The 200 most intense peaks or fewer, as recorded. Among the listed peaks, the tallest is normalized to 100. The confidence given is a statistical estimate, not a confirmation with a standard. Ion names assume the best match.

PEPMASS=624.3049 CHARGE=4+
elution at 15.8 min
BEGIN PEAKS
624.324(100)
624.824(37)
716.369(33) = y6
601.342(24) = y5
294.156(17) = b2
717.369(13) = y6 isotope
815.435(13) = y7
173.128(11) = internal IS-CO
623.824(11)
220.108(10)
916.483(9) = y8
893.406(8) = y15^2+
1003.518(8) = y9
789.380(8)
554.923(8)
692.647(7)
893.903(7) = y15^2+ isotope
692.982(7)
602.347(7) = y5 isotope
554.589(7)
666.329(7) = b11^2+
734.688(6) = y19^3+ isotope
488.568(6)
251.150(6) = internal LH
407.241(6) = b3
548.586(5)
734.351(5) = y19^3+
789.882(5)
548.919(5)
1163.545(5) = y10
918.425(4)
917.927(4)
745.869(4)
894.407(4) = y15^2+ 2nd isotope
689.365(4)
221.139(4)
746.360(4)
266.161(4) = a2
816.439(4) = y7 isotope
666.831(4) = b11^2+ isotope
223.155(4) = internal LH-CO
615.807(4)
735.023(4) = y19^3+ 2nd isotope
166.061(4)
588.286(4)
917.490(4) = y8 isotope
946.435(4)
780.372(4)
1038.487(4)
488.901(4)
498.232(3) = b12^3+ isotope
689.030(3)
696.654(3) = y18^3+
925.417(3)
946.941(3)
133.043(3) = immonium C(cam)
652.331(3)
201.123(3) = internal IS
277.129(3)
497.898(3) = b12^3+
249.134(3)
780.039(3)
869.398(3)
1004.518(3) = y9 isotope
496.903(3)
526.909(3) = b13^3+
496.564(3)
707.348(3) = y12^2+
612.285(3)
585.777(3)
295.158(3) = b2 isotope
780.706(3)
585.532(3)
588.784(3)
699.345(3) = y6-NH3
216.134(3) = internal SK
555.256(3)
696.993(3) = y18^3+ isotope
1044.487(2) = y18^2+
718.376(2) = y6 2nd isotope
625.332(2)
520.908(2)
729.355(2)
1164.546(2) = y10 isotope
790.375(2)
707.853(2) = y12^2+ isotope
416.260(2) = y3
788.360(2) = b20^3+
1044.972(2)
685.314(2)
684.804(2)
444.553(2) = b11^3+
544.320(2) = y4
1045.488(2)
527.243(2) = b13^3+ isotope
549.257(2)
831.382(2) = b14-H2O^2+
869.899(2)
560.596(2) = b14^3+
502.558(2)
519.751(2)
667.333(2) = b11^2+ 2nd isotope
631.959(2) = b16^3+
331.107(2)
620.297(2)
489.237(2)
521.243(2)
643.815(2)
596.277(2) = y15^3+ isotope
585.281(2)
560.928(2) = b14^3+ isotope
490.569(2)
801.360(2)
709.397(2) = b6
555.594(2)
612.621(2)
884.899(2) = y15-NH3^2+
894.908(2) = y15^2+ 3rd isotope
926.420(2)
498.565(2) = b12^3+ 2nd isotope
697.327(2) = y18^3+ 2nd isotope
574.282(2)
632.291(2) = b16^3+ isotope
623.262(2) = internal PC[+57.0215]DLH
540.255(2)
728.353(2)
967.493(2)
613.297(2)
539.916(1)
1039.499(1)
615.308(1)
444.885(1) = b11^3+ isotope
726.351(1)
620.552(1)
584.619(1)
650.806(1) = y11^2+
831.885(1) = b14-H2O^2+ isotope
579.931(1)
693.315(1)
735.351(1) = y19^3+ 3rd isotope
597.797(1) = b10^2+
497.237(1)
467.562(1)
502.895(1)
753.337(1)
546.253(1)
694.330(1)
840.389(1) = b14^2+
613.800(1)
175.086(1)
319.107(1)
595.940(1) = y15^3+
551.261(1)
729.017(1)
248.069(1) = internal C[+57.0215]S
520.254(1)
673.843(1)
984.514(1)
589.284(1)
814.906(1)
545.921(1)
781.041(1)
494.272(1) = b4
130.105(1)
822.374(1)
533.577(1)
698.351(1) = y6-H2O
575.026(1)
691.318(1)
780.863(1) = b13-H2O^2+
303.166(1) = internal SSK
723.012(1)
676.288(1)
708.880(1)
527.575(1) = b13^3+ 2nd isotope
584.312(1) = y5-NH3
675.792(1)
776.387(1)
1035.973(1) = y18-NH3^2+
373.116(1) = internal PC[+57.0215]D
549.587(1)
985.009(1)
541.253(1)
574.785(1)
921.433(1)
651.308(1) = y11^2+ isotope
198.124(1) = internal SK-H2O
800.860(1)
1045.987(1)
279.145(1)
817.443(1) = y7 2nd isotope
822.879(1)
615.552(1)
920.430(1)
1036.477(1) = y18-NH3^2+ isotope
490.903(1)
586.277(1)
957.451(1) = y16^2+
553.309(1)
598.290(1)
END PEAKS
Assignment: VH[+57.0215]ISSKPC[+57.0215]DLHC[+57.0215]STVDGQRQL - about even / [+57.0215]-VHISSKPC[+57.0215]DLHC[+57.0215]STVDGQRQL - less likely
The doubt is over which residue is modified.
Protein match: ADAMTS-like protein 2 (Adamtsl2, Q7TSK7)
Position in protein: 141-161
Species: Mus musculus

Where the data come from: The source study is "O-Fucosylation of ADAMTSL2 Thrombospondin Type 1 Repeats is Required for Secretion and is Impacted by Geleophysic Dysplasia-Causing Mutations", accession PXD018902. Organism of origin: Mus musculus. Experimental condition: strain: HEK293T (expression host); material: purified recombinant ADAMTSL2-Myc-6xHis protein. Proteolysis was carried out with chymotrypsin. Instrument used: Q Exactive. Fragmentation used: HCD.